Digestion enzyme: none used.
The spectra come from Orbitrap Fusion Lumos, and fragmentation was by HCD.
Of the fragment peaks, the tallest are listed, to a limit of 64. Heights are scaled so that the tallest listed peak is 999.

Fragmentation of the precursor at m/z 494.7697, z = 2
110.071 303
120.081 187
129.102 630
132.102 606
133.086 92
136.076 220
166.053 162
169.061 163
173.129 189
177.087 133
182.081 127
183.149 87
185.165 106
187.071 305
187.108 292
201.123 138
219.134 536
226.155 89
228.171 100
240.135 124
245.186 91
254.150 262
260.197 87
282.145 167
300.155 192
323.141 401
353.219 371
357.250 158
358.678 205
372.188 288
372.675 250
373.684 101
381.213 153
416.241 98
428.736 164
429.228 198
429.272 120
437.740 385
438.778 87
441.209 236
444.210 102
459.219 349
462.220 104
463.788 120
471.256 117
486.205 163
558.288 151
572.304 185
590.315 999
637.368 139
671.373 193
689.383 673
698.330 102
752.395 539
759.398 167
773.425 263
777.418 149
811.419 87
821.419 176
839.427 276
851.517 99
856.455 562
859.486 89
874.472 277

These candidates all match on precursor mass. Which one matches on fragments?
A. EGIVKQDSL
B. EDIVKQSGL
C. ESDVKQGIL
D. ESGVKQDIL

Candidate A: EGIVKQDSL. b and y ion matches: 8 for A, 3 for B, 5 for C and 5 for D.

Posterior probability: 99%
Fragment annotation: y1 (132.102) | b2-H2O (169.061) | b2 (187.071) | y2-H2O (201.123) | y2 (219.134) | b3-H2O (282.145) | b3 (300.155) | KQD internal (372.188) | b4-H2O (381.213) | y4-H2O (444.210) | KQDS internal (459.219) | y4 (462.220) | VKQD internal (471.256) | y5-H2O (572.304) | y5 (590.315) | b6-H2O (637.368) | y6-H2O (671.373) | y6 (689.383) | b7-H2O (752.395) | b8-H2O (839.427) | y8 (859.486)